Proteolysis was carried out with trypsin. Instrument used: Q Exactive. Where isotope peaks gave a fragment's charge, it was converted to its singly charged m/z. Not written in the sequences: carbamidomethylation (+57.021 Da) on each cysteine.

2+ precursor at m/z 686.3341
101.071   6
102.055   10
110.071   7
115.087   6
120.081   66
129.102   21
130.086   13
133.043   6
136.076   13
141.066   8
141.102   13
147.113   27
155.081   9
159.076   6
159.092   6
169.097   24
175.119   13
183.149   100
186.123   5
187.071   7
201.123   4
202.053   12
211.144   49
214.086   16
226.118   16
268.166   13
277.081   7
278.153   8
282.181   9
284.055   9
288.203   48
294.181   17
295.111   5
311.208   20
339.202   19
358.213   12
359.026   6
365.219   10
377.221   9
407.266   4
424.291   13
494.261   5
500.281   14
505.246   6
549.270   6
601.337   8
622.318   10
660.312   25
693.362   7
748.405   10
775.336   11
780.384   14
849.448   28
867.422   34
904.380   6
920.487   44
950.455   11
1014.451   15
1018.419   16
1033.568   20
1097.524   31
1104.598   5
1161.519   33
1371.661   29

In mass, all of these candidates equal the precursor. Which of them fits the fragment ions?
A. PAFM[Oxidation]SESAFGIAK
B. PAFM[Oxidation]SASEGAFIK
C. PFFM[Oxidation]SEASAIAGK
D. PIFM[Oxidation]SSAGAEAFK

Which one? D, PIFM[Oxidation]SSAGAEAFK.

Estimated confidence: 99%
Marked peaks: Imm-E at 102.055; Imm-F at 120.081; y1-H2O at 129.102; y1-NH3 at 130.086; y1 at 147.113; a2 at 183.149; b2 at 211.144; y2 at 294.181; b3 at 358.213; y3 at 365.219; y4 at 494.261; b4 at 505.246; y6 at 622.318; y7 at 693.362; y8 at 780.384; y9 at 867.422; y10-CH4SO at 950.455; y10 at 1014.451; y11-CH4SO at 1097.524; y11 at 1161.519; p at 1371.661